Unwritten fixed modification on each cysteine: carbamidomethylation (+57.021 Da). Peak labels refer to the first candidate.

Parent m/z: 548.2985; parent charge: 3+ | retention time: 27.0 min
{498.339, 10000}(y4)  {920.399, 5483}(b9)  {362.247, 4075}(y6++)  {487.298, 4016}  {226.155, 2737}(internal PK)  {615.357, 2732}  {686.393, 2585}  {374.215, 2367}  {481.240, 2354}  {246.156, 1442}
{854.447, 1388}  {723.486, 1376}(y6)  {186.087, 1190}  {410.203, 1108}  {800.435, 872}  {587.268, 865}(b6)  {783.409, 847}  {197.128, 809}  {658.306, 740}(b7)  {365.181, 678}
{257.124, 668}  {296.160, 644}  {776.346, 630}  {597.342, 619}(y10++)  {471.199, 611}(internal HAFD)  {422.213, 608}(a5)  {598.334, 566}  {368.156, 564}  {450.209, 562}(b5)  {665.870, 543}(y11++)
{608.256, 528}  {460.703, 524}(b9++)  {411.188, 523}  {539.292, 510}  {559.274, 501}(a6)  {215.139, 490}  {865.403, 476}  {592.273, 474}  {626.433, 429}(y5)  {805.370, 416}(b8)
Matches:
  SGPAHHAFDPKPLIR, very strong
Modifications: none
Formula: C75H115N23O19
Precursor mass error: -0.2 ppm
Share of listed intensity explained: 51%
Bonds covered: 8 of 14
Protein's organism: Chaetomium thermophilum
Precursor neutral mass: 1641.874 Da
Order taken from the database: S1-A4, P12-R15

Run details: The sample is from Thermochaetoides thermophila. Experimental condition: material: purified mitochondrial complex I. Digestion enzyme: trypsin. Fragment spectra were generated by HCD and measured on Orbitrap Fusion Lumos.